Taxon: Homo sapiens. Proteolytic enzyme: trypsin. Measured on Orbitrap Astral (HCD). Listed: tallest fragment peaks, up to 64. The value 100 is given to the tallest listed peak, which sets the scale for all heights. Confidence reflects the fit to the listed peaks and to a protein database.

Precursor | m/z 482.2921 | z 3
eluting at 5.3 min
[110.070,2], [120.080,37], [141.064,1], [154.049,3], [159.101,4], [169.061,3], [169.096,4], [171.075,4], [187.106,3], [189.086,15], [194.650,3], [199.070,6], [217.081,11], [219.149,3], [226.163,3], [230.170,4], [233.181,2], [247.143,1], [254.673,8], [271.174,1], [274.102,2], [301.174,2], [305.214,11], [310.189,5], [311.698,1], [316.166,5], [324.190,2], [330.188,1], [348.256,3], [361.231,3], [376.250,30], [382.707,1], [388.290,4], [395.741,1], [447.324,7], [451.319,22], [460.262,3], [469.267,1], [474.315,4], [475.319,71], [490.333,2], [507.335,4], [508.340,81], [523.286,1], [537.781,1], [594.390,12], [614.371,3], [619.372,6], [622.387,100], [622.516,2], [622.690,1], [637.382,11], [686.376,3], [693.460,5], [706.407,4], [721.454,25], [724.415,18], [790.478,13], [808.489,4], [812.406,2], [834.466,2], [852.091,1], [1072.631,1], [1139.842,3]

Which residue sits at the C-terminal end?
Lysine (K).

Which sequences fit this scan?
[TMTpro]-AVFVSEGK[TMTpro]
How sure: 0.99

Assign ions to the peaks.
120.08: F immonium, 169.10: int. VS-H2O, 187.11: int. VS, 189.09: int. SE-CO, 199.07: int. SE-H2O, 217.08: int. SE, 219.15: int. VF-CO, 226.16: y(1)++, 247.14: int. VF, 254.67: y(2)++, 274.10: int. SEG, 305.21: tag ion, 310.19: y(3)-H2O++, 324.19: y(6)+++, 348.26: a(1)+, 376.25: b(1)+, 447.32: a(2)+, 451.32: y(1)+, 475.32: b(2)+, 490.33: y(2)-H2O+, 508.34: y(2)+, 594.39: a(3)+, 619.37: y(3)-H2O+, 622.39: b(3)+, 637.38: y(3)+, 693.46: a(4)+, 706.41: y(4)-H2O+, 721.45: b(4)+, 724.42: y(4)+, 790.48: b(5)-H2O+, 808.49: b(5)+